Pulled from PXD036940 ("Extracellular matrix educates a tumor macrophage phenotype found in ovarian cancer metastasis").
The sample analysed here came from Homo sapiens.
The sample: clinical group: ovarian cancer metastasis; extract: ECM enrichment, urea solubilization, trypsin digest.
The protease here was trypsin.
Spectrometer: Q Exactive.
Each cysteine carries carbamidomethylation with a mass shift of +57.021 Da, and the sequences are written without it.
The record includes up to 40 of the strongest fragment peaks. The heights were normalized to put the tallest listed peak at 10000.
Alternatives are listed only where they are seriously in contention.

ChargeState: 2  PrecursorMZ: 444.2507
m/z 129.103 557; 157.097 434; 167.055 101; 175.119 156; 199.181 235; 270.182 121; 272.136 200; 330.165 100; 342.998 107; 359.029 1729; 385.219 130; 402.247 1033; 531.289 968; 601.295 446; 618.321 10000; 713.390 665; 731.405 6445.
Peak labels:
y1 +R	175.119
y3 +IN	402.247
y4 +E	531.289
y5 +S	618.321
y6 +I	731.405
b1 +[+43.0058]-I	157.097
b2 +I	270.182
b6	713.390
y2-17	272.136
y3-17	385.219
y5-17	601.295
a1	129.103
internal ISE	330.165
Best candidate: [+43.0058]-IISEINR
Conf.: highly likely
Other possibilities: nothing close
Chemical formula: C37H66N12O13
Calculated monoisotopic mass: 886.4872 Da
Explained intensity: 91%
Cleavages seen: 5 of 6
Source protein: EMILIN-1 (EMILIN1, Q9Y6C2)
Neutral mass: 886.487 Da
Order not shown by the fragments: I5-N6